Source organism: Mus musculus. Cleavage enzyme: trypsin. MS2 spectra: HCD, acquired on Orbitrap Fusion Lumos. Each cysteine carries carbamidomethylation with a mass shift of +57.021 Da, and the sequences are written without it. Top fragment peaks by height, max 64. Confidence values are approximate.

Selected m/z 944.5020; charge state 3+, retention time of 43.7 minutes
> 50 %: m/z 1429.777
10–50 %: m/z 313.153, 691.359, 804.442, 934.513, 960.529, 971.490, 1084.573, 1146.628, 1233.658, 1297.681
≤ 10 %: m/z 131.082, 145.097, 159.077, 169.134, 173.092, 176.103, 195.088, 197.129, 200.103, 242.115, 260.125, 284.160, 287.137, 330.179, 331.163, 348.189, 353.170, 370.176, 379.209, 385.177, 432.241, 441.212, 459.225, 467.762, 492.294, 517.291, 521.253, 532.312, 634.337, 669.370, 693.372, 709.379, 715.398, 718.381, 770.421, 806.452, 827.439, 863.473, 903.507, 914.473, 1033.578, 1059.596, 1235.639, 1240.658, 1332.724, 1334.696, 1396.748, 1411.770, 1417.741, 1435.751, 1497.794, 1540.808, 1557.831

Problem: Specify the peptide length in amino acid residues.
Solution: The peptide is 30 residues long.

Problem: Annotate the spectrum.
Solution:
ion	m/z
y5	532.312
y6	669.370
y7	770.421
y8	827.439
y9	914.473
y10	971.490
y11	1084.573
y13	1240.658
y14	1297.681
y15	1396.748
y16	1497.794
b2	195.088
b4	379.209
b5	492.294
b7	693.372
b8	806.452
b9	863.473
b9++	432.241
b10	934.513
b10++	467.762
b11	1033.578
b11++	517.291
b13	1235.639
b14	1334.696
b15	1435.751
b15++	718.381
b15-H2O	1417.741
b15-H2O++	709.379

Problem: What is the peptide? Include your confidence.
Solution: HGLALSNLGAVSDVTVGGVIGSGTHNTGIK
Conf.: near certain, 99%

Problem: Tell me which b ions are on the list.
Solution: b2, b4, b5, b7, b8, b9, b10, b11, b13, b14 and b15.

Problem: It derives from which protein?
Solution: L-gulonolactone oxidase (Gulo, P58710), residues 103 to 132.

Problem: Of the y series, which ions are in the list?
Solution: y5, y6, y7, y8, y9, y10, y11, y13, y14, y15 and y16.